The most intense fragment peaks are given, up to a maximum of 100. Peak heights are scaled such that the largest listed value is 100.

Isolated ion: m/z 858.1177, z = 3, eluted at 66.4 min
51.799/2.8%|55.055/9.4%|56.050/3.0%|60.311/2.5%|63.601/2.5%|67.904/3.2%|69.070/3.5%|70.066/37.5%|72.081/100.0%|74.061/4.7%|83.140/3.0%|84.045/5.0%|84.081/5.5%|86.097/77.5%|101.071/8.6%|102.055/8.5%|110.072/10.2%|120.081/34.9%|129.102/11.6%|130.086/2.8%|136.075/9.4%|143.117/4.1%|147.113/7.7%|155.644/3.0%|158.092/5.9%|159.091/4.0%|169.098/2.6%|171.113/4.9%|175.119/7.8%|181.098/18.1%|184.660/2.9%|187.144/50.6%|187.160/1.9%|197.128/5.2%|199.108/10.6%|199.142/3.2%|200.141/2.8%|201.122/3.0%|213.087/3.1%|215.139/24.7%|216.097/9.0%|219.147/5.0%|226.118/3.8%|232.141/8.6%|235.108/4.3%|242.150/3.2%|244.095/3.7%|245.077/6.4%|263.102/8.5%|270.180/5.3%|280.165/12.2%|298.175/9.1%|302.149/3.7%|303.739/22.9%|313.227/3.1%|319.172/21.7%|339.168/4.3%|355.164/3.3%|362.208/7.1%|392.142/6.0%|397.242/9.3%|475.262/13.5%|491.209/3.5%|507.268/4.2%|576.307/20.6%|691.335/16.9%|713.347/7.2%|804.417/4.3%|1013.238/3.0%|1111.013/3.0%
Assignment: TIFIAQHGLPTVVFDEIDTGVSGR
Estimated probability: 0.90
Competing matches: none close
Modified residues: none | Molecular formula: C116H182N30O36 | Calculated monoisotopic mass: 2571.3333 Da | Error: -0.8 ppm | Matched intensity: 77% | Bonds covered: 9 of 23 | Order not shown by the fragments: T1-I2, I4-E16, G20-V21
Peak assignments:
imm. P	70.066
imm. V	72.081
a1	74.061
imm. E-H2O	84.045
imm. L/I	86.097
imm. Q	101.071
imm. E	102.055
imm. H	110.072
imm. F	120.081
GL-CO internal	143.117
y1-NH3	158.092
GL internal	171.113
y1	175.119
PT-H2O internal	181.098
a2	187.144
b2-H2O	197.128
PT internal	199.108
VV internal	199.142
TV internal	201.122
b2	215.139
y2	232.141
FD-CO internal	235.108
DE internal	245.077
FD internal	263.102
PTV-H2O internal	280.165
PTV internal	298.175
y3-NH3	302.149
y3	319.172
b3	362.208
FDE internal	392.142
PTVV internal	397.242
y5	475.262
y6	576.307
y7	691.335
y8	804.417

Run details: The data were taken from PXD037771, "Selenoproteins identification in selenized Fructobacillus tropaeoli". Taxonomy: Fructobacillus tropaeoli. Recorded for this sample: strain: CRL 2034; material: cell-free extract; medium: MRSf; time: 24 h growth; extract: size-exclusion chromatography selenium peak fraction, trypsin digest. Protein digestion was performed with trypsin. Which instrument and fragmentation? Q Exactive HF and HCD.